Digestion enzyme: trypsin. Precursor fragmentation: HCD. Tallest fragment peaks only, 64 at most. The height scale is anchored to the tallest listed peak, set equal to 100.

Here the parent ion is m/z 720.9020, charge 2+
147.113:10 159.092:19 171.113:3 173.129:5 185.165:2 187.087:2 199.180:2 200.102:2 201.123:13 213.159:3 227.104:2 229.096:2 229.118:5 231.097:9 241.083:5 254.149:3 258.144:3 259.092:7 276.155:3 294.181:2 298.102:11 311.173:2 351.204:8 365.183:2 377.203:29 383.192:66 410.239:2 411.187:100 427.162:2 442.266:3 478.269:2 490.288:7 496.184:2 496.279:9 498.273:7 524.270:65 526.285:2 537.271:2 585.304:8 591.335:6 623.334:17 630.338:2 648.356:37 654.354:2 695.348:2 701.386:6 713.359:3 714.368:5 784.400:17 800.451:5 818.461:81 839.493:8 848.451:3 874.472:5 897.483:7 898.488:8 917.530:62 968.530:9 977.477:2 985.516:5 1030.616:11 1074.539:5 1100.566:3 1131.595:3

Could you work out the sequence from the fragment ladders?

Neutral mass 1439.789 Da (precursor m/z 720.9020, 2+).

y ladder, starting at 19.018 for water plus a proton, read from the C-terminus:
y1 147.113: +128.095 = K
y2 276.155: +129.042 = E
y3 377.203: +101.048 = T
y4 490.288: +113.085 = L/I
y5 591.335: +101.047 = T
y6 648.356: +57.021 = G
y8 818.461: +170.105 = a gap that could be A + V, or G + L/I
y9 917.530: +99.069 = V
y10 1030.616: +113.086 = L/I
Intact peptide (MH+) less the final y ion: 410.18 = a gap that this step does not resolve

b ions: N-terminus first, starting mass one proton (1.007):
b ion 298.102: +297.095 = a gap that could be C(+57.02) + H
b ion 411.187: +113.085 = L/I
b ion 524.270: +113.083 = L/I
b ion 623.334: +99.064 = V

Result: [297.095]LLV[170.105]GTLTEK, incomplete where a mass is shown. Each L may be isoleucine.

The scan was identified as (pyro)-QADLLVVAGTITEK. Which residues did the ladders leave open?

(pyro)-QAD weighs 297.096, for the gap of 297.095.
VA weighs 170.106, for the gap of 170.105.
Total: 1439.787 Da calculated, 1439.789 Da from the precursor.

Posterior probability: 99%
Interpreted peaks:
y1	147.113
y2	276.155
y3	377.203
y4	490.288
y5	591.335
y6	648.356
y8	818.461
y9	917.530
y10	1030.616
b3	298.102
b4	411.187
b5	524.270
b6	623.334
y2-18	258.144
y7-18	701.386
y8-18	800.451
a4	383.192
a5	496.279
int. VA	171.113
int. LV-28	185.165
int. DL-28	201.123
int. LV	213.159
int. DL	229.118
int. TE	231.097
Likely interfering peptide: EEWSLEGLNNSLAQSFGFK (3+, m/z 719.35): b2 259.092, y2 294.181, y3 351.204, y4 498.273, y5 585.304, y6 713.359, y7 784.400, y8 897.483